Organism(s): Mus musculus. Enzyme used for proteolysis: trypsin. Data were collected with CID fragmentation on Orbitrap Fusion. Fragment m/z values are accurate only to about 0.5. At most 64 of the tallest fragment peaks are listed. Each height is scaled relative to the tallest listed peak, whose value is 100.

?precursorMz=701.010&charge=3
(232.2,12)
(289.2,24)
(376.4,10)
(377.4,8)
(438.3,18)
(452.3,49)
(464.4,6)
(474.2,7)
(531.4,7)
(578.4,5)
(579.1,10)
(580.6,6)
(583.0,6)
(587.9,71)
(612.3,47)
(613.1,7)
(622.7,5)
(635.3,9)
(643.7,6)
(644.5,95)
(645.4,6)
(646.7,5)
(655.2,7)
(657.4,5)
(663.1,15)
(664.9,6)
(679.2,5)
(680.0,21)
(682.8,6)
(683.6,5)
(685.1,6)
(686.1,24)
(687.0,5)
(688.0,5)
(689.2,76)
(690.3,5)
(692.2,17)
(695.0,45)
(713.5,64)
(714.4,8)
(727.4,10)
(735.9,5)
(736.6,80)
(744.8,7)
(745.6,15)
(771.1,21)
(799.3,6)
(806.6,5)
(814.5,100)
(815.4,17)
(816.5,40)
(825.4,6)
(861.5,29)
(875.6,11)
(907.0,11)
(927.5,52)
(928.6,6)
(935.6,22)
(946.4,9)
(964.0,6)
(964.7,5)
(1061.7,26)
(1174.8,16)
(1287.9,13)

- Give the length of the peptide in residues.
  Its length is 17 residues.

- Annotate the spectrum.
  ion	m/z
y7	814.5
b10^2	644.5
b12-H2O^2	736.6
b9^2	587.9
y6	713.5
y8	927.5
y4	452.3
y5	612.3
b11^2	695.0
b13-H2O^2	816.5
b8	1061.7
b11-H2O^2	686.1
y3	289.2
b15^2	935.6
b6^2	438.3
y13^2	692.2
b9	1174.8
b12^2	745.6
b10	1287.9
y2	232.2
b6	875.6
b14^2	907.0
b7	946.4
y6+i	714.4
y5+i	613.1
y8^2	464.4
b13^2	825.4
b16^2	964.0
y15-H2O^2	806.6
y10^2	578.4

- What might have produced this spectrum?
  (+229.16)-LESC(+57.02)GVADLITTC(+57.02)YGGR (prob. 0.99)

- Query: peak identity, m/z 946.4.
  m/z 946.4 corresponds to b7, i.e. the first 7 residues (LESCGVA), charge 1+.

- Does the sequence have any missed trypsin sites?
  No missed sites.

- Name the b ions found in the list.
  b6, b7, b8, b9, b10, b11, b12, b13, b14, b15 and b16.